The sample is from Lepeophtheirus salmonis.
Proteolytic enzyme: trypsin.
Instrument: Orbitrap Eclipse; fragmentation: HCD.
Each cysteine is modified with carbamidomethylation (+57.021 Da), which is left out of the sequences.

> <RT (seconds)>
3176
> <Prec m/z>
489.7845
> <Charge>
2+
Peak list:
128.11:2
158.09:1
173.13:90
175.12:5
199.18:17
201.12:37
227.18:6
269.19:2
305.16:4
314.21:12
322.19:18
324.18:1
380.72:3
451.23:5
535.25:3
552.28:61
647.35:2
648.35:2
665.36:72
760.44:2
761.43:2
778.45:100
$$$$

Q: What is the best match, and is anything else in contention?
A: SIIITEFR 99%

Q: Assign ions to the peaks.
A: 175.12: y1, 322.19: y2, 451.23: y3, 552.28: y4, 665.36: y5, 778.45: y6, 201.12: b2, 314.21: b3, 158.09: y1-NH3, 305.16: y2-NH3, 535.25: y4-NH3, 647.35: y5-H2O, 324.18: y5-H2O^2, 760.44: y6-H2O, 380.72: y6-H2O^2, 173.13: a2, 199.18: int(II-CO), 227.18: int(II)

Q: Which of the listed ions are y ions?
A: y1, y2, y3, y4, y5 and y6.

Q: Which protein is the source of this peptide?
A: Uncharacterized protein (A0A0K2TCM7), residues 296 to 303; the same sequence is also encoded elsewhere (other genes: 2).

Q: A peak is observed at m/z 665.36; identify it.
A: The signal at m/z 665.36 is annotated y5: the last 5 residues (ITEFR), charge 1+.

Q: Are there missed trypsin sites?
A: No missed cleavages.